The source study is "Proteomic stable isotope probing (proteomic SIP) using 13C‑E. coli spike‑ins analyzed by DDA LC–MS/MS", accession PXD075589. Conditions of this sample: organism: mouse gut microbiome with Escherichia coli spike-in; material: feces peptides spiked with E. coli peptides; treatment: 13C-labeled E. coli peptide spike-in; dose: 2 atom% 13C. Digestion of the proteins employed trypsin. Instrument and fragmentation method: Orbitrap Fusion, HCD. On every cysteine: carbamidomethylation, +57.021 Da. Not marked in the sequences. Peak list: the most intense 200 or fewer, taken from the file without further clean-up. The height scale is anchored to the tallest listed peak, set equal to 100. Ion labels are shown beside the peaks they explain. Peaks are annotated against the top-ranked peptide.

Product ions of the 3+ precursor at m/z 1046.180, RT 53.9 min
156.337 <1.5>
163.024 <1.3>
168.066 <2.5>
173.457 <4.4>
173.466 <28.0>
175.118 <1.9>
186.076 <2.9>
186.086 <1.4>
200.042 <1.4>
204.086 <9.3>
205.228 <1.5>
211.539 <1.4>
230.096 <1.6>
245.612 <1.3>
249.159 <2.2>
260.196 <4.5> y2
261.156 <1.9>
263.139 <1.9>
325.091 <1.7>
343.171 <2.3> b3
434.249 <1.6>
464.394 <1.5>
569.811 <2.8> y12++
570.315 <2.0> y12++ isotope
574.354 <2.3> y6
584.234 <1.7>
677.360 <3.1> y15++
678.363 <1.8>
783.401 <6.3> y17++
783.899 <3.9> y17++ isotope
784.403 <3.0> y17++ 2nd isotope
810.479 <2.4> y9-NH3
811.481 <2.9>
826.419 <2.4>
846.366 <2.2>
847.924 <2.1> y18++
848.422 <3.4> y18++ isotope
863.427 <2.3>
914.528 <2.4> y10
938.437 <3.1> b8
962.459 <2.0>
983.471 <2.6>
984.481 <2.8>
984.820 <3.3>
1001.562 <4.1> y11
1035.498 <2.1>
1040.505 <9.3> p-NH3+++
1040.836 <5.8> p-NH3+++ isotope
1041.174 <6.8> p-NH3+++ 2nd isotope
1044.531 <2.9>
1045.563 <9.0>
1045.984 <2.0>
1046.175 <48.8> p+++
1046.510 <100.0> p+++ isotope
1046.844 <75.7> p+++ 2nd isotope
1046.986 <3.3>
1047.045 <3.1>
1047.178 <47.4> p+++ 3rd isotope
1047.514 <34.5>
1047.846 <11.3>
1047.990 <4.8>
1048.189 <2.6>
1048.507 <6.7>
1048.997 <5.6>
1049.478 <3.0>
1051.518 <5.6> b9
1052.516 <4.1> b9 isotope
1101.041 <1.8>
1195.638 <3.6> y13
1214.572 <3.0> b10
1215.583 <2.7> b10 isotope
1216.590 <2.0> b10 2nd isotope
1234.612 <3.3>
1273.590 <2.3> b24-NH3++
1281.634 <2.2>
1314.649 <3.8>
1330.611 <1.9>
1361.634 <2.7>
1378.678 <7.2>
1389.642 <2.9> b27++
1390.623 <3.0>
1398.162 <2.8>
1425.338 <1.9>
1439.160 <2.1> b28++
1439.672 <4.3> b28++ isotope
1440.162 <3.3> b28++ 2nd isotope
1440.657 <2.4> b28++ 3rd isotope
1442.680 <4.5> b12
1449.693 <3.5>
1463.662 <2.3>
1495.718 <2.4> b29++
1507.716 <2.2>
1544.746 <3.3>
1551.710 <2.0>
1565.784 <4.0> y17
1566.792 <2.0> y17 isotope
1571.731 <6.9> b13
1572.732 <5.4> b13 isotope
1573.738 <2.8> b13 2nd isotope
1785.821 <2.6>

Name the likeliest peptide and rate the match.
ADRPSFYTIYVEEPDSAGHSSGPVSAGVIK [firm, 99%]

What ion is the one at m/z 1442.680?
m/z 1442.680 is b12: the first 12 residues (ADRPSFYTIYVE), charge 1+.

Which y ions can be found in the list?
y2, y6, y10, y11, y12, y13, y15, y17 and y18.